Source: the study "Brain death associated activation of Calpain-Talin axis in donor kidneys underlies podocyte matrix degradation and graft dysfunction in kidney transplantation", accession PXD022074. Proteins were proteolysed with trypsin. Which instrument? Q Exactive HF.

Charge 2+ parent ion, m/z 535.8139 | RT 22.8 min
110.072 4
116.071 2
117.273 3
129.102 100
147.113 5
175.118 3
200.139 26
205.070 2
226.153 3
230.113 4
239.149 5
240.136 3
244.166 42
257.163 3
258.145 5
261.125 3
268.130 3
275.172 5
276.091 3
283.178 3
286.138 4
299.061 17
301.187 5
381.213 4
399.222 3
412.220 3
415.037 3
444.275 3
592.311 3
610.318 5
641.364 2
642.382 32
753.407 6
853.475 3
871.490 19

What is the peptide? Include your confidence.
AKTQPTSLPK
Estimated confidence: 99%

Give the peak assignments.
* 129.10 = y1-H2O+
* 244.17 = y2+
* 642.38 = y6+
* 200.14 = b2+
* 871.49 = y8+
* 753.41 = y7-NH3+
* 147.11 = y1+
* 301.19 = b3+
* 610.32 = b6-NH3+
* 230.11 = internal TQ
* 286.14 = internal PTS
* 412.22 = b4-NH3+
* 399.22 = internal PTSL
* 268.13 = internal PTS-H2O
* 853.48 = y8-H2O+
* 283.18 = b3-H2O+